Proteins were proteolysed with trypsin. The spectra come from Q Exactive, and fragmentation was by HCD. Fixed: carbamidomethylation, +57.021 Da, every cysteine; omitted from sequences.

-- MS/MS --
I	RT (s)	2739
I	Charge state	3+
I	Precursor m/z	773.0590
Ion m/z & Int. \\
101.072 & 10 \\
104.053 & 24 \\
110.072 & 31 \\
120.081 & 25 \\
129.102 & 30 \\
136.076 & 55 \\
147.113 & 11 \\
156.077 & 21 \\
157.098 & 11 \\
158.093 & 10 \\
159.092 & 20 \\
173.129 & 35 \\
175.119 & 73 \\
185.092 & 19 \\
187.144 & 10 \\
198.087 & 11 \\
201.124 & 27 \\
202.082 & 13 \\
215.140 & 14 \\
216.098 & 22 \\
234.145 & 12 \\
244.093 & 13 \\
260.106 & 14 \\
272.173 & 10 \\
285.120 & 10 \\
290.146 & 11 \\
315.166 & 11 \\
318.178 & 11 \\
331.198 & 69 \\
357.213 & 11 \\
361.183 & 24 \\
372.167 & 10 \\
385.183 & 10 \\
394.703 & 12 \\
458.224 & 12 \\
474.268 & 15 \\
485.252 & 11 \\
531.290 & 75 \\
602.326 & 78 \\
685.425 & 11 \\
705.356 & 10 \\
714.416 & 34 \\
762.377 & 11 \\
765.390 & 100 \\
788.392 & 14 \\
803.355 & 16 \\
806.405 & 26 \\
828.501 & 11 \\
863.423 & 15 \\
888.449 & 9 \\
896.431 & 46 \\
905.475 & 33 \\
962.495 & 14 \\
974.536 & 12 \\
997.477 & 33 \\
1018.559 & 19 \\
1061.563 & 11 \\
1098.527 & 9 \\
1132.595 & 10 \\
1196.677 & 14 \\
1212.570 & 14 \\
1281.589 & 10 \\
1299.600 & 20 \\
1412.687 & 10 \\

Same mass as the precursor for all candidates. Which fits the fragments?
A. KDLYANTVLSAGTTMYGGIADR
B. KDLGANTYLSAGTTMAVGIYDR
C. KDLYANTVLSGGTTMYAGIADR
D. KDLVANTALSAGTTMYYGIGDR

C; KDLYANTVLSGGTTMYAGIADR.

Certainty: 99%
Assignments: 175.119 y1; 290.146 y2; 361.183 y3; 474.268 y4; 531.290 y5; 602.326 y6; 765.390 y7; 896.431 y8; 997.477 y9; 1098.527 y10; 1212.570 y12; 1299.600 y13; 1412.687 y14; 357.213 b3; 705.356 b6; 806.405 b7; 905.475 b8; 1018.559 b9; 158.093 y1-17; 1281.589 y13-18; 788.392 b7-18; 394.703 b7-18^2; 888.449 b8-17; 173.129 internal-TV-28; 198.087 internal-NT-18; 201.124 internal-TV; 202.082 internal-SGG; 216.098 internal-NT; 315.166 internal-NTV; 104.053 immonium M; 136.076 immonium Y